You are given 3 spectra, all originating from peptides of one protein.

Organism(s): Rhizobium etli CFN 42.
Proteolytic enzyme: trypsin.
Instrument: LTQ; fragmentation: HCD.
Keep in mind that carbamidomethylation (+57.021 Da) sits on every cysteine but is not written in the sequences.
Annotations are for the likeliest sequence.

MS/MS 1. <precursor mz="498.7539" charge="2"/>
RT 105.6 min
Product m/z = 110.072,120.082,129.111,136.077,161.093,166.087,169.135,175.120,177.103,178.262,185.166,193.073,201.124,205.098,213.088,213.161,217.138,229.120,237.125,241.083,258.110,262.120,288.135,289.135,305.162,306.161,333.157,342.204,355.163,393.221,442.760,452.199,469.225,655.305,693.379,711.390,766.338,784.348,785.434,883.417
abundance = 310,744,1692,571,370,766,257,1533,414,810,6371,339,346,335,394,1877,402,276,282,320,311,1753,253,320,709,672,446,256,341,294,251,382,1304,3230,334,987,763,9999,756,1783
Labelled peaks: {"y1 +R": 175.120, "y2 +M": 306.161, "y3 +Y": 469.225, "y4 +W": 655.305, "y5 +E": 784.348, "y6 +V": 883.417, "b2 +LV": 213.161, "b3 +E": 342.204, "y2-NH3": 289.135, "y3-NH3": 452.199, "y5-H2O": 766.338, "a2": 185.166, "VE-CO internal": 201.124, "VE internal": 229.120, "imm. Y": 136.077}
Call: LVEWYMR
Probability: 99%

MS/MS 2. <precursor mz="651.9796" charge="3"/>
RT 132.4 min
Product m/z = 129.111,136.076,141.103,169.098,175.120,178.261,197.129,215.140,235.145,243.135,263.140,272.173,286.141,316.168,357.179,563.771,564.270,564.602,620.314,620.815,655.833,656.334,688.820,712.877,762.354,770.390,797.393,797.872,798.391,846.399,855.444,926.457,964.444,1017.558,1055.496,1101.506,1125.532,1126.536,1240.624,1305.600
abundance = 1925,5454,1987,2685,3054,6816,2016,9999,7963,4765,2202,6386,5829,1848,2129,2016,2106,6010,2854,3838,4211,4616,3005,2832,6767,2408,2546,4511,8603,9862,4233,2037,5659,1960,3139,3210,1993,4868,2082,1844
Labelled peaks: {"y1 +R": 175.120, "y8": 964.444, "y9 +H": 1101.506, "y11 +GF": 1305.600, "y12²⁺ +A": 688.820, "y13²⁺ +F": 762.354, "y14²⁺ +A": 797.872, "y15²⁺ +P": 846.399, "y15³⁺": 564.602, "b2 +VY": 263.140, "a2": 235.145, "PAF internal": 316.168, "imm. Y": 136.076}
Call: VYPAFAGFHGMEETIER
Probability: 99%

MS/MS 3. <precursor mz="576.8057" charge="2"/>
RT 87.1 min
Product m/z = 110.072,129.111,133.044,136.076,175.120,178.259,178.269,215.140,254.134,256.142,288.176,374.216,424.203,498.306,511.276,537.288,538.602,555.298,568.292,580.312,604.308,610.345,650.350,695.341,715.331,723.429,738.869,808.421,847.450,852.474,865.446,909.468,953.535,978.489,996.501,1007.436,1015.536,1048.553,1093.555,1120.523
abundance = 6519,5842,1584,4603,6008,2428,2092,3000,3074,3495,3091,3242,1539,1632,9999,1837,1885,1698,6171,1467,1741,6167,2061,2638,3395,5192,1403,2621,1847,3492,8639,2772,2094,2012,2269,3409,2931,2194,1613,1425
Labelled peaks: {"y1 +R": 175.120, "y7": 996.501, "b4": 498.306, "b6 +WY": 847.450, "b7 +M": 978.489, "precursor-NH3²⁺": 568.292, "imm. Y": 136.076}
Call: RLVEWYMR
Probability: 99%

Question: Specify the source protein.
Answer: Serine protein kinase protein (RHE_CH02817, Q2K6F1).

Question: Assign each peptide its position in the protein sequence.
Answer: VYPAFAGFHGMEETIER (21-37), RLVEWYMR (582-589), LVEWYMR (583-589).

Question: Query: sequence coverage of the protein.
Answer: Sequence coverage is 4% (25 of 594 residues).